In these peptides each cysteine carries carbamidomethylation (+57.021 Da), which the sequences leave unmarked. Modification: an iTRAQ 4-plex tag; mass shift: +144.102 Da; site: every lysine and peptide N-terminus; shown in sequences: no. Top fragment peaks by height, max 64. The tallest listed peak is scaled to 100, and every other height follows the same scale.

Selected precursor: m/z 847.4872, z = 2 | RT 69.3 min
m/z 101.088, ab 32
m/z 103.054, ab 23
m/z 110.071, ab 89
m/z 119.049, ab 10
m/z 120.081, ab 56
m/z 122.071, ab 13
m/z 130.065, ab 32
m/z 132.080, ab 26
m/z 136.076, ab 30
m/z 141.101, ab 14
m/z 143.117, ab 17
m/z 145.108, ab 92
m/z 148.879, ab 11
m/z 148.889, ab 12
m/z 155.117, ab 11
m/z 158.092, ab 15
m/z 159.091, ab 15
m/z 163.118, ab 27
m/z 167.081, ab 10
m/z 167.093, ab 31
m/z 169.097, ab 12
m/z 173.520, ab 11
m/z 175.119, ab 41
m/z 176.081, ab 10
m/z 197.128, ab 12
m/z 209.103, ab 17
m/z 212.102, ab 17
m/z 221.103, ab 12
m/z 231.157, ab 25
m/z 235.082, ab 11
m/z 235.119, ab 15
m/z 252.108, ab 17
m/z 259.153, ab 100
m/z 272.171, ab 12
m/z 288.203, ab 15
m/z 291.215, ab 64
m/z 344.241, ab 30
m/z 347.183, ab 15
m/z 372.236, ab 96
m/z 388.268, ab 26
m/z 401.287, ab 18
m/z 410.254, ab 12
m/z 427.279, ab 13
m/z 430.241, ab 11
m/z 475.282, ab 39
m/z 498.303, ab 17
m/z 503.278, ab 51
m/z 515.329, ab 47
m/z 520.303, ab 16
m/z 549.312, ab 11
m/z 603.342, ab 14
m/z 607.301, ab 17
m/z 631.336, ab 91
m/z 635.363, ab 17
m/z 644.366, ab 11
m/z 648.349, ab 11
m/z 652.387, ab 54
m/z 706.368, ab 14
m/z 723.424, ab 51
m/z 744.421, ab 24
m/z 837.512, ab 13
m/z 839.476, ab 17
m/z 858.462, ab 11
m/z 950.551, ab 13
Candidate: NLMQLNLAHNILR - secure
PTMs: only the fixed ones
Chemical formula: C71[13C]3H128N23[15N]O19S
Mass error: +1.1 ppm
Explained intensity: 57%
Protein's organism: Homo sapiens
Observed mass: 1692.960 Da
Stretches of unproven order: none
Interpreted peaks:
110.071 Imm-H
145.108 cleaved tag
158.092 y1-17
175.119 y1
209.103 AH internal
231.157 a1
252.108 HN internal
259.153 b1
288.203 y2
344.241 a2
372.236 b2
401.287 y3
475.282 a3
498.303 y4-17
503.278 b3
515.329 y4
603.342 a4
631.336 b4
635.363 y5-17
652.387 y5
723.424 y6
744.421 b5
858.462 b6
950.551 y8

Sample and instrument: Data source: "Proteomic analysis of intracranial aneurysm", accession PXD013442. Species: Homo sapiens. The sample was digested using trypsin. Data were collected with HCD fragmentation on LTQ Orbitrap.